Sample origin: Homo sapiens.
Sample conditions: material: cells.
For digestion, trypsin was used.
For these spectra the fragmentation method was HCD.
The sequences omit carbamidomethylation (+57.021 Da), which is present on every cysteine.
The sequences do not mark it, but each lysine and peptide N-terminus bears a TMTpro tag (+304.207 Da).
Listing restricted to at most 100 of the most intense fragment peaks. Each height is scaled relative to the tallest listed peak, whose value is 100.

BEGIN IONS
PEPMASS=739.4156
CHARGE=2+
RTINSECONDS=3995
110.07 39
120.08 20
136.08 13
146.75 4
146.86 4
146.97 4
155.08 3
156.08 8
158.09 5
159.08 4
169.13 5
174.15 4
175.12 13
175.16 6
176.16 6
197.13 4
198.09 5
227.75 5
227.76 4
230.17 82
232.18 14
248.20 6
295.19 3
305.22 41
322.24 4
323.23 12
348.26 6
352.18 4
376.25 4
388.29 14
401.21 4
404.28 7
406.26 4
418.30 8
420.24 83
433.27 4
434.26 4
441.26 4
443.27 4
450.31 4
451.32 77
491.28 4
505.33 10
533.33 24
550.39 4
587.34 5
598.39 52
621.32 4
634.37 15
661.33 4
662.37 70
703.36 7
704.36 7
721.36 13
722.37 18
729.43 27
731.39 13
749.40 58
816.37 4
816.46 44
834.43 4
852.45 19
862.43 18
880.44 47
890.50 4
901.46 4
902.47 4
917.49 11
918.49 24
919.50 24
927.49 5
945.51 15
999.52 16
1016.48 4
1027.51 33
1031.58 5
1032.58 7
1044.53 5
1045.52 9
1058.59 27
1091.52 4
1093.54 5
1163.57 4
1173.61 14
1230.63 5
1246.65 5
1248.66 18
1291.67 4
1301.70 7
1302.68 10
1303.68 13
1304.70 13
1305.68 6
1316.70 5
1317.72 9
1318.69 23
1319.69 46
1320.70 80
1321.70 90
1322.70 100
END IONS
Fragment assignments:
120.08	immonium F
305.22	tag ion
420.24	b(1)
451.32	y(1)
505.33	a(2)
533.33	b(2)
598.39	y(2)
634.37	a(3)
662.37	b(3)
729.43	y(3)
731.39	b(4)-H2O
749.40	b(4)
816.46	y(4)
852.45	a(5)
862.43	b(5)-H2O
880.44	b(5)
927.49	y(5)-H2O
945.51	y(5)
999.52	a(6)
1027.51	b(6)
1058.59	y(6)
Interpretation: DLESMFK
Reliability: confident
Modifications: only the fixed ones
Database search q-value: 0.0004
Source protein: EF-hand domain-containing protein D1 (EFHD1, Q9BUP0)
Location: 94-100
Measured neutral mass: 1476.817 Da
Residues the ladder does not order: none